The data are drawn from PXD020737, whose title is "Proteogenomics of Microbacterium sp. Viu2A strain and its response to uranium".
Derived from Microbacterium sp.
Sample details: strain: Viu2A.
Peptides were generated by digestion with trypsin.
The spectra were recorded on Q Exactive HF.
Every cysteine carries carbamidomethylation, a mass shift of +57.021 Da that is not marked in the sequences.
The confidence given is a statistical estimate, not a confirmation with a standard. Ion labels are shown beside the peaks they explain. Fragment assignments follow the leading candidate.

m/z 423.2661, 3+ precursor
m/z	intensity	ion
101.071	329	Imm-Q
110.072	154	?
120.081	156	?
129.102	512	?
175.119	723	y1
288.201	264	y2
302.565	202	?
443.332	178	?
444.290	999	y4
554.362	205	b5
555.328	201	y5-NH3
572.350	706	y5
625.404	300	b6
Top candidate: KLIAQAAQGVLR (confidence 99%)
Elemental formula: C56H102N18O15
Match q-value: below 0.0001
Source protein: NAD-dependent succinate-semialdehyde dehydrogenase (NMQ05_14295, A0ACD4B3R4)
Neutral mass: 1266.776 Da
Residues whose order the peaks leave open: K1-Q5, G9-V10